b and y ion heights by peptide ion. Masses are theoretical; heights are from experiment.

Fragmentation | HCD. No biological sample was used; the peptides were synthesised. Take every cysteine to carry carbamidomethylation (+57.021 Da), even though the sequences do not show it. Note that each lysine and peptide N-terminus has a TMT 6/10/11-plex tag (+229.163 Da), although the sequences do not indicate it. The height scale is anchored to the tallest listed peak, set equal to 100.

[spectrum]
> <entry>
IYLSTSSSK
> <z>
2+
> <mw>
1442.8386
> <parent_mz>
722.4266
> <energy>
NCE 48
│ m/z │ Relative (%) │ assignment │
│ 343.254 │ 100 │ b1 │
│ 376.276 │ 21 │ y1 │
│ 463.308 │ 14 │ y2 │
│ 506.318 │ 47 │ b2 │
│ 550.340 │ 10 │ y3 │
│ 619.402 │ 13 │ b3 │
│ 637.372 │ 10 │ y4 │
│ 706.434 │ 8 │ b4 │
│ 738.419 │ 6 │ y5 │
│ 807.481 │ 2 │ b5 │
│ 825.452 │ 8 │ y6 │
│ 894.513 │ 1 │ b6 │
│ 938.536 │ 3 │ y7 │
│ 1101.599 │ 2 │ y8 │

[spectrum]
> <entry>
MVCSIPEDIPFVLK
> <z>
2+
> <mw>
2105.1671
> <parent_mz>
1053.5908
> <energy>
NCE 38
│ m/z │ Relative (%) │ assignment │
│ 361.211 │ 87 │ b1 │
│ 376.276 │ 86 │ y1 │
│ 460.279 │ 52 │ b2 │
│ 489.360 │ 56 │ y2 │
│ 588.428 │ 25 │ y3 │
│ 620.310 │ 45 │ b3 │
│ 707.342 │ 100 │ b4 │
│ 735.497 │ 4 │ y4 │
│ 820.426 │ 66 │ b5 │
│ 832.549 │ 81 │ y5 │
│ 945.633 │ 19 │ y6 │
│ 1046.521 │ 3 │ b7 │
│ 1060.660 │ 4 │ y7 │
│ 1161.548 │ 29 │ b8 │
│ 1189.703 │ 2 │ y8 │
│ 1274.632 │ 10 │ b9 │
│ 1286.756 │ 31 │ y9 │
│ 1399.840 │ 2 │ y10 │
│ 1486.872 │ 1 │ y11 │

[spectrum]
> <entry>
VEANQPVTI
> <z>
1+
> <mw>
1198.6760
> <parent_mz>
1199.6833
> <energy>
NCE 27
│ m/z │ Relative (%) │ assignment │
│ 233.150 │ 2 │ y2 │
│ 329.239 │ 6 │ b1 │
│ 429.271 │ 7 │ y4 │
│ 458.281 │ 11 │ b2 │
│ 529.318 │ 11 │ b3 │
│ 557.329 │ 2 │ y5 │
│ 643.361 │ 20 │ b4 │
│ 771.420 │ 100 │ b5 │
│ 868.473 │ 5 │ b6 │
│ 871.452 │ 2 │ y8 │
│ 967.541 │ 28 │ b7 │
│ 1068.589 │ 19 │ b8 │

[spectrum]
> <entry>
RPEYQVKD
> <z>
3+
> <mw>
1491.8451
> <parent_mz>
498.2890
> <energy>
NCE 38
│ m/z │ Relative (%) │ assignment │
│ 134.045 │ 4 │ y1 │
│ 193.639 │ 10 │ b1++ │
│ 306.687 │ 47 │ b3++ │
│ 386.271 │ 23 │ b1 │
│ 388.219 │ 18 │ b4++ │
│ 452.248 │ 48 │ b5++ │
│ 491.303 │ 100 │ y2 │
│ 501.782 │ 16 │ b6++ │
│ 554.298 │ 7 │ y7++ │
│ 590.371 │ 63 │ y3 │
│ 612.367 │ 16 │ b3 │
│ 718.430 │ 19 │ y4 │
│ 775.430 │ 9 │ b4 │
│ 881.493 │ 13 │ y5 │
│ 903.489 │ 14 │ b5 │
│ 1002.557 │ 10 │ b6 │
│ 1107.588 │ 10 │ y7 │